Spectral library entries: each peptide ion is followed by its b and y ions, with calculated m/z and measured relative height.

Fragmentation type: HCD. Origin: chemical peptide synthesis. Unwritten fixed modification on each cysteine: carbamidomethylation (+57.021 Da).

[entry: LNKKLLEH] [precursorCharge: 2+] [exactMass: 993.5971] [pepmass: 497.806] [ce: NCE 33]
| M/Z | Relative intensity [%] | label |
| ----- | ----- | ----- |
| 156.077 | 100 | y1 |
| 228.134 | 7 | b2 |
| 285.119 | 12 | y2 |
| 356.229 | 2 | b3 |
| 384.242 | 11 | y6++ |
| 398.203 | 11 | y3 |
| 441.264 | 29 | y7++ |
| 484.324 | 9 | b4 |
| 511.287 | 18 | y4 |
| 597.408 | 6 | b5 |
| 639.382 | 29 | y5 |
| 710.492 | 4 | b6 |
| 767.477 | 22 | y6 |
| 839.535 | 13 | b7 |
| 881.520 | 7 | y7 |
//

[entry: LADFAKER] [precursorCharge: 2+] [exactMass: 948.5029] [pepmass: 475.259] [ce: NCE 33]
| M/Z | Relative intensity [%] | label |
| ----- | ----- | ----- |
| 175.119 | 31 | y1 |
| 185.128 | 25 | b2 |
| 252.150 | 2 | y4++ |
| 300.155 | 23 | b3 |
| 304.162 | 8 | y2 |
| 325.685 | 25 | y5++ |
| 383.198 | 34 | y6++ |
| 418.717 | 53 | y7++ |
| 432.257 | 22 | y3 |
| 447.224 | 2 | b4 |
| 503.294 | 53 | y4 |
| 650.362 | 56 | y5 |
| 765.389 | 100 | y6 |
| 836.426 | 54 | y7 |
//

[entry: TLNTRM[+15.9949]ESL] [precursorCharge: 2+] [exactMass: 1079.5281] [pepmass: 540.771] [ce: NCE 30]
| M/Z | Relative intensity [%] | label |
| ----- | ----- | ----- |
| 132.102 | 8 | y1 |
| 215.139 | 33 | b2 |
| 219.134 | 11 | y2 |
| 329.182 | 3 | b3 |
| 367.187 | 2 | b6++ |
| 431.708 | 2 | b7++ |
| 433.705 | 2 | y7++ |
| 475.224 | 5 | b8++ |
| 490.247 | 4 | y8++ |
| 586.331 | 3 | b5 |
| 651.313 | 6 | y5 |
| 733.366 | 2 | b6 |
| 752.361 | 15 | y6 |
| 862.409 | 11 | b7 |
| 866.404 | 100 | y7 |
| 949.441 | 8 | b8 |
| 979.488 | 4 | y8 |
//

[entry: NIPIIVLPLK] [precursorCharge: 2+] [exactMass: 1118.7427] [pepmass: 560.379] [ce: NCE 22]
| M/Z | Relative intensity [%] | label |
| ----- | ----- | ----- |
| 228.134 | 18 | b2 |
| 446.815 | 100 | y8++ |
| 470.334 | 1 | y4 |
| 569.402 | 1 | y5 |
| 682.486 | 4 | y6 |
| 892.623 | 40 | y8 |
//

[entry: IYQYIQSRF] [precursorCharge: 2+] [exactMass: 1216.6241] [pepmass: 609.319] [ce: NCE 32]
| M/Z | Relative intensity [%] | label |
| ----- | ----- | ----- |
| 166.086 | 3 | y1 |
| 277.155 | 20 | b2 |
| 322.187 | 2 | y2 |
| 325.685 | 2 | y5++ |
| 405.213 | 20 | b3 |
| 409.219 | 16 | y3 |
| 471.246 | 1 | y7++ |
| 537.278 | 40 | y4 |
| 568.277 | 3 | b4 |
| 650.362 | 45 | y5 |
| 813.425 | 100 | y6 |
| 941.484 | 98 | y7 |
| 1052.552 | 1 | b8 |
| 1104.547 | 28 | y8 |
//

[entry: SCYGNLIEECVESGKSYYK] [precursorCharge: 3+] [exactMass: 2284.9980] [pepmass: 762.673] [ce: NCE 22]
| M/Z | Relative intensity [%] | label |
| ----- | ----- | ----- |
| 147.113 | 2 | y1 |
| 248.070 | 54 | b2 |
| 310.176 | 2 | y2 |
| 411.133 | 7 | b3 |
| 416.714 | 1 | y7++ |
| 468.155 | 2 | b4 |
| 560.271 | 2 | y4 |
| 582.198 | 2 | b5 |
| 610.784 | 2 | y10++ |
| 675.306 | 4 | y11++ |
| 695.282 | 4 | b6 |
| 739.827 | 15 | y12++ |
| 796.369 | 30 | y13++ |
| 808.366 | 1 | b7 |
| 832.420 | 3 | y7 |
| 852.911 | 12 | y14++ |
| 909.933 | 9 | y15++ |
| 938.443 | 53 | y16++ |
| 961.463 | 3 | y8 |
| 1019.975 | 100 | y17++ |
| 1060.531 | 1 | y9 |
| 1220.562 | 2 | y10 |
| 1349.604 | 1 | y11 |
| 1478.647 | 2 | y12 |
//

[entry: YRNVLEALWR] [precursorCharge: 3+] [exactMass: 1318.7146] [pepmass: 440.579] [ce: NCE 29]
| M/Z | Relative intensity [%] | label |
| ----- | ----- | ----- |
| 175.119 | 26 | y1 |
| 237.645 | 2 | y3++ |
| 267.145 | 10 | b4++ |
| 320.172 | 6 | b2 |
| 361.198 | 43 | y2 |
| 434.215 | 46 | b3 |
| 474.282 | 33 | y3 |
| 533.283 | 97 | b4 |
| 545.319 | 69 | y4 |
| 646.367 | 29 | b5 |
| 674.362 | 100 | y5 |
| 775.410 | 23 | b6 |
| 787.446 | 8 | y6 |
| 846.447 | 11 | b7 |
//

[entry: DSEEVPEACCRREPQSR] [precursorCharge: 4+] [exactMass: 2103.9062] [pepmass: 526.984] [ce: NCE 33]
| M/Z | Relative intensity [%] | label |
| ----- | ----- | ----- |
| 175.119 | 6 | y1 |
| 203.066 | 7 | b2 |
| 332.109 | 2 | b3 |
| 440.540 | 8 | y10+++ |
| 461.151 | 4 | b4 |
| 487.262 | 4 | y4 |
| 515.905 | 100 | y12+++ |
| 548.928 | 30 | y13+++ |
| 591.942 | 42 | y14+++ |
| 616.305 | 2 | y5 |
| 634.956 | 30 | y15+++ |
| 660.306 | 1 | y10++ |
| 663.967 | 3 | y16+++ |
| 773.354 | 6 | y12++ |
//

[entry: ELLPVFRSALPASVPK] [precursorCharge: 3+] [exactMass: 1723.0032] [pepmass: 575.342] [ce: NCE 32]
| M/Z | Relative intensity [%] | label |
| ----- | ----- | ----- |
| 147.113 | 17 | y1 |
| 243.134 | 43 | b2 |
| 244.166 | 83 | y2 |
| 299.682 | 18 | y6++ |
| 343.234 | 2 | y3 |
| 356.218 | 5 | b3 |
| 430.266 | 4 | y4 |
| 435.258 | 4 | y9++ |
| 501.303 | 5 | y5 |
| 513.309 | 1 | y10++ |
| 586.843 | 13 | y11++ |
| 598.356 | 29 | y6 |
| 636.377 | 10 | y12++ |
| 684.904 | 100 | y13++ |
| 711.440 | 2 | y7 |
| 741.446 | 22 | y14++ |
| 789.456 | 1 | b15++ |
| 797.988 | 2 | y15++ |
//

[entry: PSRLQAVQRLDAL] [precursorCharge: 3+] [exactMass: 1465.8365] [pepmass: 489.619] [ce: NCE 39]
| M/Z | Relative intensity [%] | label |
| ----- | ----- | ----- |
| 132.102 | 22 | y1 |
| 171.100 | 2 | b3++ |
| 185.092 | 3 | b2 |
| 203.139 | 6 | y2 |
| 291.672 | 18 | b5++ |
| 327.190 | 7 | b6++ |
| 341.193 | 11 | b3 |
| 376.724 | 2 | b7++ |
| 454.277 | 6 | b4 |
| 518.804 | 11 | b9++ |
| 575.346 | 3 | b10++ |
| 582.336 | 17 | b5 |
| 587.351 | 6 | y5 |
| 632.860 | 100 | b11++ |
| 641.883 | 3 | y11++ |
| 653.373 | 22 | b6 |
| 668.378 | 6 | b12++ |
| 685.399 | 42 | y12++ |
| 715.410 | 28 | y6 |
| 752.441 | 5 | b7 |
| 814.478 | 12 | y7 |
| 880.500 | 2 | b8 |
| 885.515 | 9 | y8 |
| 1013.574 | 2 | y9 |
| 1126.658 | 3 | y10 |
//

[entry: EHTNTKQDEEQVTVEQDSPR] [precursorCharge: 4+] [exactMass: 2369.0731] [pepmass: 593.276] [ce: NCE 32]
| M/Z | Relative intensity [%] | label |
| ----- | ----- | ----- |
| 175.119 | 7 | y1 |
| 267.109 | 25 | b2 |
| 272.172 | 26 | y2 |
| 301.648 | 5 | y5++ |
| 359.204 | 52 | y3 |
| 415.704 | 5 | y7++ |
| 447.529 | 4 | b11+++ |
| 474.231 | 59 | y4 |
| 477.717 | 4 | b8++ |
| 514.234 | 11 | b13+++ |
| 542.239 | 15 | b9++ |
| 583.247 | 6 | b5 |
| 602.289 | 81 | y5 |
| 606.760 | 30 | b10++ |
| 670.789 | 61 | b11++ |
| 671.299 | 25 | b17+++ |
| 720.323 | 15 | b12++ |
| 731.332 | 100 | y6 |
| 770.847 | 14 | b13++ |
| 820.382 | 5 | b14++ |
| 830.400 | 38 | y7 |
| 931.448 | 26 | y8 |
| 954.428 | 5 | b8 |
//